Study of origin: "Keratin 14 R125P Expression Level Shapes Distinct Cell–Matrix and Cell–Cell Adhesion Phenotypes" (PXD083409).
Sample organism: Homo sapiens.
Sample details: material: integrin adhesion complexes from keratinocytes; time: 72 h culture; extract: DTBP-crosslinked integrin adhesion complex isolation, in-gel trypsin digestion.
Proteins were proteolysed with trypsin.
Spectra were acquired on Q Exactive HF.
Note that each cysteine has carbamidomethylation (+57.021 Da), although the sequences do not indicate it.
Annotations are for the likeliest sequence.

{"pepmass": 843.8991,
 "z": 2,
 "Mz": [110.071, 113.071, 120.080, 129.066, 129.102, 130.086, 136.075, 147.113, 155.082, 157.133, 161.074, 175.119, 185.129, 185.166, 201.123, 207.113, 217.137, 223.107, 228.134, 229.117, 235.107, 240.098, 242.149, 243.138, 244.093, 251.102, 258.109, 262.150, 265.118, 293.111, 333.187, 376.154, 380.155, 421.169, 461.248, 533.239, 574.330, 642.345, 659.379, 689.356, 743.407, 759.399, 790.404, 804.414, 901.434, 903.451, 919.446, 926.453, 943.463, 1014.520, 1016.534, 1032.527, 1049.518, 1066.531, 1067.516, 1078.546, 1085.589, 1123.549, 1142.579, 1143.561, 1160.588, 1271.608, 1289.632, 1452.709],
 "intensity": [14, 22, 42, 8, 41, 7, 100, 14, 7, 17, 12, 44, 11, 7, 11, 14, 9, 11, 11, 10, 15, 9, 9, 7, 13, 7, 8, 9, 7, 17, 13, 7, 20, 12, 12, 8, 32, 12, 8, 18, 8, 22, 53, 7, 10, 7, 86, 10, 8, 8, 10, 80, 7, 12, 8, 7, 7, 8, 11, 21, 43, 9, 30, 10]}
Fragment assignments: 175.119: y1 +R, 262.150: y2 +S, 333.187: y3 +A, 461.248: y4 +Q, 574.330: y5 +L, 689.356: y6 +D, 790.404: y7 +T, 919.446: y8 +E, 1032.527: y9 +L, 1160.588: y10 +Q, 1289.632: y11 +E, 235.107: b2 +FS, 901.434: y8-H2O, 1014.520: y9-H2O, 1142.579: y10-H2O, 1143.561: y10-NH3, 207.113: a2, 201.123: int. DL-CO, 223.107: int. SY-CO, 229.117: int. DL, 240.098: int. EQ-H2O, 242.149: int. QL, 251.102: int. SY, 258.109: int. EQ, 265.118: int. YE-CO, 293.111: int. YE, 421.169: int. YEQ, 120.080: imm(F), 136.075: imm(Y)
Putative IDs:
#1 FSYEQLETDLQASR 0.90
Precursor mass error: -3.6 ppm | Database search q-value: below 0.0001 | Protein match: Golgin subfamily B member 1 (GOLGB1, Q14789) | Location: 2354-2367 | Organism: Homo sapiens | Measured neutral mass: 1685.784 Da | Residues the ladder does not order: F1-S2